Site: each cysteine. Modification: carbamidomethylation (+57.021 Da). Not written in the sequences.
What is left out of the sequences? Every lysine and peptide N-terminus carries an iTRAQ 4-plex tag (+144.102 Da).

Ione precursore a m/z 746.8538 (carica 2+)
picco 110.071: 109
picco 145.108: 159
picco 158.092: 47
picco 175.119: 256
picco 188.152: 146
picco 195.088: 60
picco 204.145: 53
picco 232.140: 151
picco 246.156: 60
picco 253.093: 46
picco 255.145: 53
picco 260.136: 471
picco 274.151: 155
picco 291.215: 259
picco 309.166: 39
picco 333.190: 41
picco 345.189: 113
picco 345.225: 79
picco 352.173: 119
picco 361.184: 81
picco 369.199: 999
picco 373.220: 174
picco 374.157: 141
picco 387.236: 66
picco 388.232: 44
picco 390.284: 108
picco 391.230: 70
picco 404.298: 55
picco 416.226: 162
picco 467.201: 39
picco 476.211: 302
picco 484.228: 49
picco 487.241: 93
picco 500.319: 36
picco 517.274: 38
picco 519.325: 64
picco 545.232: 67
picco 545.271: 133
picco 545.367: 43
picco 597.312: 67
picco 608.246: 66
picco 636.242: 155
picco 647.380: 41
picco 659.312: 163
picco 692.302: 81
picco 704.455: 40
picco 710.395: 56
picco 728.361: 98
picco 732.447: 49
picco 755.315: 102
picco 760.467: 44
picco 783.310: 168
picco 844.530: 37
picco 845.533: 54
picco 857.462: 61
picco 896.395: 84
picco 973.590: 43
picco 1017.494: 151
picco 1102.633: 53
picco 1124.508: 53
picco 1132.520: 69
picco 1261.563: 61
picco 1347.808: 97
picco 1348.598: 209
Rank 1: SEDCFILDHGR
P(correct): 99%
Competing matches: nothing close
Mods: only the fixed ones
Molecular formula: C60[13C]3H97N18[15N]O21S
Error: +2.2 ppm
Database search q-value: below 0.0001
From protein: Gelsolin (Gsn, P13020)
Neutral mass: 1491.693 Da
Stretches of unproven order: none
Peak assignments:
110.071,imm(H)
145.108,whole tag
158.092,y(1)-NH3+
175.119,y(1)+
195.088,int HG
204.145,a(1)+
232.140,b(1)+
253.093,int DH
333.190,a(2)+
352.173,y(3)-NH3+
361.184,b(2)+
369.199,y(3)+
467.201,y(4)-NH3+
476.211,b(3)+
484.228,y(4)+
597.312,y(5)+
608.246,a(4)+
636.242,b(4)+
710.395,y(6)+
755.315,a(5)+
783.310,b(5)+
857.462,y(7)+
896.395,b(6)+
1017.494,y(8)+
1124.508,b(8)+
1132.520,y(9)+
1261.563,b(9)+

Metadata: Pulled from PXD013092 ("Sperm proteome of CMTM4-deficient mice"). Derived from Mus musculus. Conditions of this sample: material: sperm; itraq mix: Cmtm4 knockout and wild type. The proteins underwent trypsin digestion. The measurements were made on Q Exactive.